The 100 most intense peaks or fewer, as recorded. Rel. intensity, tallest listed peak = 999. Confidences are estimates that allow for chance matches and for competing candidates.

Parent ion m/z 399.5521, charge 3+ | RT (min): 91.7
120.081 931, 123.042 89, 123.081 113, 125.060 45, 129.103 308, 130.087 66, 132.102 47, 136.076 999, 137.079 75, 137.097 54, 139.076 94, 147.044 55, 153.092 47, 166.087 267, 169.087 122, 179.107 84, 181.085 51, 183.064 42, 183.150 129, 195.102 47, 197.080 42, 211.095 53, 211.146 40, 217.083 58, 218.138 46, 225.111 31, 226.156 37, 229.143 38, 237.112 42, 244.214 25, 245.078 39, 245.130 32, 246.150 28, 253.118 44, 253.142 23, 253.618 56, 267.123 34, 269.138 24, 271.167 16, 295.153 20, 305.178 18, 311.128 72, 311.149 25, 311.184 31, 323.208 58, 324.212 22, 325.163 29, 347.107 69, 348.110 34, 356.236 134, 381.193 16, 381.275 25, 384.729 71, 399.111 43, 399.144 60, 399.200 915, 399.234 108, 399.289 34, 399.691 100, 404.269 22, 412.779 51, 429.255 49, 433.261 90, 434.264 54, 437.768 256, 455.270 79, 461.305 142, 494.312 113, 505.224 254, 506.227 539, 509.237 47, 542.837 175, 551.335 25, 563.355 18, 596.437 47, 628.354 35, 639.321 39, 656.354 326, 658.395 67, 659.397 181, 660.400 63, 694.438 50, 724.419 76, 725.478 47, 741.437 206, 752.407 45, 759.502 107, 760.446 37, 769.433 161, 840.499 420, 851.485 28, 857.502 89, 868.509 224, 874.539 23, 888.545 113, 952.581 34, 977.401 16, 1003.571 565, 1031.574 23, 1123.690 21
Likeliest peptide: DEVRRLVYF (0.90)
Monoisotopic mass: 1195.6350 Da | Protein match: Dipeptidyl peptidase 8 (DPP8, Q6V1X1) | Stretches of unproven order: D1-E2, V3-R5
Fragment annotation:
mz,ion
120.081,Imm-F
136.076,Imm-Y
137.079,Imm-Y iso1
166.087,y1
217.083,a2
245.078,b2
628.354,a5
639.321,b5-NH3
656.354,b5
752.407,b6-NH3
769.433,b6
851.485,b7-NH3
868.509,b7
952.581,y7
1003.571,a8
1031.574,b8

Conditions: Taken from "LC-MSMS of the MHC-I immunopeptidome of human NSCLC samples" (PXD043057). The origin of the sample is Homo sapiens. Sample conditions: material: lung tumor tissue; clinical group: non-small cell lung carcinoma; extract: MHC class I immunoprecipitation (W6/32), eluted peptides. No protease step here; the peptides were measured undigested. The peptides were measured on orbitrap.